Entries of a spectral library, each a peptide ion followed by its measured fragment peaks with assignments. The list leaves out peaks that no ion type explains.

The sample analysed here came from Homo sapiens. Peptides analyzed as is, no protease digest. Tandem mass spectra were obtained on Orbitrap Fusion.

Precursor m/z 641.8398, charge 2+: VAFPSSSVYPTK
965.495; 100 = y9
120.081; 64 = imm. F
483.252; 50 = y9 2+
868.441; 49 = y8
345.214; 45 = y3
171.113; 29 = b2
508.277; 28 = y4
781.409; 19 = y7
621.291; 16 = PSSSVY internal
143.118; 15 = a2
129.102; 9 = y1-H2O
1112.566; 8 = y10
607.347; 6 = y5
694.376; 6 = y6
458.227; 6 = PSSSV internal
556.786; 5 = y10 2+
185.092; 5 = PS internal
327.203; 5 = y3-H2O
147.113; 3 = y1
157.097; 3 = PS-CO internal
318.186; 3 = b3
248.160; 3 = y2
Confidence: 99%

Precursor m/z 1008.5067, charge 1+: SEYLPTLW
380.146; 100 = b3
217.082; 95 = b2
294.182; 79 = LPT-H2O internal
181.098; 78 = PT-H2O internal
318.182; 78 = y2
516.282; 70 = y4
205.098; 48 = y1
199.108; 46 = PT internal
312.192; 42 = LPT internal
171.113; 16 = PT-CO internal
189.088; 14 = a2
493.231; 13 = b4
673.321; 12 = b6-H2O
249.160; 11 = YL-CO internal
465.236; 10 = a4
215.139; 10 = TL internal
187.144; 8 = TL-CO internal
663.336; 8 = a6
498.272; 7 = y4-H2O
277.154; 7 = YL internal
475.218; 5 = b4-H2O
629.366; 5 = y5
425.276; 5 = LPTL internal
691.329; 5 = b6
352.151; 4 = a3
419.228; 3 = y3
293.114; 3 = EY internal
197.129; 2 = TL-H2O internal
Confidence: 99%

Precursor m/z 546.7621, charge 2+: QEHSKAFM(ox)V
110.071; 100 = imm. H
835.413; 82 = y7
201.124; 71 = y2-CH4SO
240.098; 69 = b2-H2O
634.357; 69 = y6-CH4SO
378.141; 62 = b3-NH3
120.081; 62 = imm. F
386.213; 59 = y7-CH4SO 2+
265.122; 57 = y2
771.417; 56 = y7-CH4SO
698.354; 54 = y6
418.212; 51 = y7 2+
811.378; 51 = b7-NH3
664.307; 38 = b6-NH3
377.159; 38 = b3-H2O
465.175; 34 = b4-NH3
488.225; 33 = b8 2+
593.270; 28 = b5-NH3
810.393; 23 = b7-H2O
611.328; 20 = y5
230.114; 19 = a2
118.086; 17 = y1
395.168; 16 = b3
592.288; 15 = b5-H2O
101.070; 14 = a1
348.192; 13 = y3-CH4SO
Confidence: 99%